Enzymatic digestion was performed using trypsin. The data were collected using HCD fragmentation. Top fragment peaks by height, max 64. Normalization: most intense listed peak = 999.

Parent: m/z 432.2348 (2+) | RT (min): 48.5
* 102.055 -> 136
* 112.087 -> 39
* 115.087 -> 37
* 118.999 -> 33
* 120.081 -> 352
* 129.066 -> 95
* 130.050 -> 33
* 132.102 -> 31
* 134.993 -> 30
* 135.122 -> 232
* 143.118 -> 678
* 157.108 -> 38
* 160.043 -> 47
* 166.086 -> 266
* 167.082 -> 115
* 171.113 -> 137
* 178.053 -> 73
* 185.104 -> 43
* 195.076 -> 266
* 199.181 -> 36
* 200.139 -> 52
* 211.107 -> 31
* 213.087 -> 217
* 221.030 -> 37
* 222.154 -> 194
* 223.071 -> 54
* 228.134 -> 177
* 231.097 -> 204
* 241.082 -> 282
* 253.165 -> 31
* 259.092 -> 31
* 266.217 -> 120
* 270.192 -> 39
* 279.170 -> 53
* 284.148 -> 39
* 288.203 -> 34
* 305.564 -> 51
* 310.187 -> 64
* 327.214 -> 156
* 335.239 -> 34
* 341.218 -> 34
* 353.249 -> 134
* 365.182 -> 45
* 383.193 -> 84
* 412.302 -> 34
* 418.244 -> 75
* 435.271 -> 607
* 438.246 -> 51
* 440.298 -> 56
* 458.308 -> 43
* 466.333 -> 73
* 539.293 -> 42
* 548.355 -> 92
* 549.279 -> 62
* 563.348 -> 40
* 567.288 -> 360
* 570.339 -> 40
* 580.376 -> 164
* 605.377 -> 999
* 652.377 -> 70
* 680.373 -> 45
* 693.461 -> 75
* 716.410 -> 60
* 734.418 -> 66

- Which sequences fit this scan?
  EEGIRLF
Confidence in the match: very strong

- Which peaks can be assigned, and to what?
  a_1 at 102.055; R-NH3 immonium at 112.087; F immonium at 120.081; internal GI-CO at 143.118; y_1 at 166.086; internal GI at 171.113; a_2 at 231.097; b_2-H2O at 241.082; b_2 at 259.092; internal IR at 270.192; y_2 at 279.170; b_5-H2O 2+ at 284.148; internal GIR at 327.214; y_3-NH3 at 418.244; y_3 at 435.271; internal GIRL at 440.298; y_4 at 548.355; b_5-H2O at 567.288; y_5 at 605.377; b_6-H2O at 680.373; y_6-H2O at 716.410; y_6 at 734.418

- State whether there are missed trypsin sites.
  Uncut after R5; total 1.

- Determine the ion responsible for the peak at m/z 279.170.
  The peak at m/z 279.170 is the ion y_2, which here means the last 2 residues (LF), charge 1+.